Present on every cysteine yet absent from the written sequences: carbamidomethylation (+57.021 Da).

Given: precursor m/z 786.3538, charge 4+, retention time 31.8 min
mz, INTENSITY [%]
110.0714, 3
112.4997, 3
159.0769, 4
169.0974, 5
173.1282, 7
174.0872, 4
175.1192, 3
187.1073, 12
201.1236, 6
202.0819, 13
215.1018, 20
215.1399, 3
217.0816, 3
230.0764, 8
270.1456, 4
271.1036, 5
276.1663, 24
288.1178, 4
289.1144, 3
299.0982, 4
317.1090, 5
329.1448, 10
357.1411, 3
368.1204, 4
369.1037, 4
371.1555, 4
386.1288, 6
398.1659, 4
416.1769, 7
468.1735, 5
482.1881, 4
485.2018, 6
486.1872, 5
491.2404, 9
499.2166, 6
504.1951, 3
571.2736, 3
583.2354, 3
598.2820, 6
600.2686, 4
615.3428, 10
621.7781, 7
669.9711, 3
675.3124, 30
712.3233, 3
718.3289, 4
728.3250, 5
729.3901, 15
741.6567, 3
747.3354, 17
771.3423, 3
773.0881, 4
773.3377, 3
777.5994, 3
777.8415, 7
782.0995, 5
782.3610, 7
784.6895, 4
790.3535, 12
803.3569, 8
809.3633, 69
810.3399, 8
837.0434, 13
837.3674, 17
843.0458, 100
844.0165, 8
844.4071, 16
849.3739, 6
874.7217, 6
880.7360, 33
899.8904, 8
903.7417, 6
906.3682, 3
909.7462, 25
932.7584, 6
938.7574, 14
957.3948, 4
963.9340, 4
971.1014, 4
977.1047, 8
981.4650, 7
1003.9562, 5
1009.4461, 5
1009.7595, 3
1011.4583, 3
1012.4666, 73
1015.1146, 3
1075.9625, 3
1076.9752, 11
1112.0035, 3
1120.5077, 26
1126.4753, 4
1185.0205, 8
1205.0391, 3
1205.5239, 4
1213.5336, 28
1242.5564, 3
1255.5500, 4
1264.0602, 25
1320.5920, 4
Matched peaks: 175.1192 y1+, 276.1663 y2+, 615.3428 y5+, 729.3901 y6+, 844.4071 y7+, 981.4650 y8+, 491.2404 y8++, 1242.5564 y10+, 621.7781 y10++, 771.3423 y13++, 849.3739 y14++, 600.2686 y15+++, 963.9340 y16++, 1012.4666 y17++, 675.3124 y17+++, 1076.9752 y18++, 718.3289 y18+++, 1120.5077 y19++, 747.3354 y19+++, 1185.0205 y20++, 790.3535 y20+++, 1213.5336 y21++, 809.3633 y21+++, 1264.0602 y22++, 843.0458 y22+++, 1320.5920 y23++, 880.7360 y23+++, 909.7462 y24+++, 938.7574 y25+++, 1015.1146 y27+++, 215.1018 b2+, 329.1448 b3+, 416.1769 b4+, 1003.9562 y17-NH3++, 1112.0035 y19-NH3++, 1205.0391 y21-NH3++, 398.1659 b4-H2O+, 485.2018 b5-H2O+, 486.1872 b5-NH3+, 598.2820 b6-H2O+, 187.1073 a2+, 782.0995 prec-NH3++++, 159.0769 int. TG, 173.1282 int. SL-CO, 174.0872 int. NS-CO, 201.1236 int. SL, 202.0819 int. NS, 215.1399 int. LT, 217.0816 int. ES, 230.0764 int. DN, 271.1036 int. NSS-H2O, 288.1178 int. TGE, 289.1144 int. NSS, 299.0982 int. DNS-H2O, 317.1090 int. DNS, 110.0714 immonium H
Proposed peptide: VDNSSLTGESEPQTRSPDCTHDNPLETR 0.99
Elemental formula: C125H200N40O53S; Measured neutral mass: 3141.386 Da; Order not shown by the fragments: S16-D18, C19-T20, P24-E26

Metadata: Organisms in this study: Homo sapiens and Mus musculus. Experimental condition: strain: C57BL/6; material: cerebellum; genotype: wild type; extract: whole tissue lysate (8 M urea); method: Orbitrap Exploris 480. Peptides were generated by digestion with trypsin. Precursor fragmentation: HCD.